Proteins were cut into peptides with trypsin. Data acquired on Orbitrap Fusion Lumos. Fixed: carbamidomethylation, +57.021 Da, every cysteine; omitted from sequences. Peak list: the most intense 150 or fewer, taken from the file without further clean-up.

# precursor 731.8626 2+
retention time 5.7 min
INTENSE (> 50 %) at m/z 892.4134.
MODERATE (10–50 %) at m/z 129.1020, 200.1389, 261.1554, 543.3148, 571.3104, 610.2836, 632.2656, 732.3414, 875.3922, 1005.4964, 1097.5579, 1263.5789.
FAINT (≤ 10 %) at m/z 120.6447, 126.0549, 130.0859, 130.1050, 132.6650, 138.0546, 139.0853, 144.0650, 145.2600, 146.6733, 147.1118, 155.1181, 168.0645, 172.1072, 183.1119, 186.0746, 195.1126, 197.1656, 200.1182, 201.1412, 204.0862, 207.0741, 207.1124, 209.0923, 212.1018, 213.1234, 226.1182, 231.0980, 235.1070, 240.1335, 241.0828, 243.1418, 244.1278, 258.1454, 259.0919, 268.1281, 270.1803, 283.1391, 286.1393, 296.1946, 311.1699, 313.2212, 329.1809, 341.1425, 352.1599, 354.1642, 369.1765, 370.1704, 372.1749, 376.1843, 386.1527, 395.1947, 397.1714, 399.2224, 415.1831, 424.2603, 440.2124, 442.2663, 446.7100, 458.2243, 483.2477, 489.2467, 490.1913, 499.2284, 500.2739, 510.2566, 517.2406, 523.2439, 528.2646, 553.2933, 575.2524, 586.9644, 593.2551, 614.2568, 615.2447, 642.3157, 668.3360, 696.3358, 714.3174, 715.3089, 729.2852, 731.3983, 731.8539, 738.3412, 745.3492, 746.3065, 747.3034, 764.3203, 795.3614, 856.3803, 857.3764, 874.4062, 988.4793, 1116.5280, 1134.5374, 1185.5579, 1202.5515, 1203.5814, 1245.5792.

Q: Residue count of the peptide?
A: 13 residues in total.

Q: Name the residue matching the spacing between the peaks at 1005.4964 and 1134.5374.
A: Taking the difference yields 129.0410, in agreement with glutamate (E), residue mass 129.0426.

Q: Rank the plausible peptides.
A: AKEELPGQSFDNK
Probability: 99%
Other candidates: nothing close

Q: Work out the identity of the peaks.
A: 129.1020 (y1-18); 130.0859 (y1-17); 130.1050 (y1-18 M+1); 147.1118 (y1); 183.1119 (b2-17); 200.1389 (b2); 201.1412 (b2 M+1); 207.1124 (int SF-28); 231.0980 (int EE-28); 235.1070 (int SF); 240.1335 (int KE-18); 241.0828 (int EE-18); 244.1278 (y2-17); 258.1454 (int KE); 259.0919 (int EE); 261.1554 (y2); 283.1391 (int PGQ); 311.1699 (b3-18); 329.1809 (b3); 354.1642 (int EEL-18); 370.1704 (int PGQS); 372.1749 (int EEL); 376.1843 (y3); 440.2124 (b4-18); 446.7100 (y8^2); 458.2243 (b4); 500.2739 (int KEEL); 517.2406 (int PGQSF); 523.2439 (y4); 543.3148 (a5); 553.2933 (b5-18); 571.3104 (b5); 593.2551 (y5-17); 610.2836 (y5); 632.2656 (int PGQSFD); 696.3358 (y12^2); 738.3412 (y6); 795.3614 (y7); 874.4062 (y8-18); 875.3922 (y8-17); 892.4134 (y8); 988.4793 (y9-17); 1005.4964 (y9); 1116.5280 (y10-18); 1134.5374 (y10); 1202.5515 (b11); 1245.5792 (y11-18); 1263.5789 (y11)

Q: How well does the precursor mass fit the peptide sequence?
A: Taking 731.8623 as the calculated m/z, the error equals +0.5 ppm.

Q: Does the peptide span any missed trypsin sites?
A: 1 missed, following K2.

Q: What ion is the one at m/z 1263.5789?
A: m/z 1263.5789 is identified as y11, representing the last 11 residues (EELPGQSFDNK), charge 1+.

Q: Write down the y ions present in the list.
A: y1, y2, y3, y4, y5, y6, y7, y8, y9, y10, y11 and y12.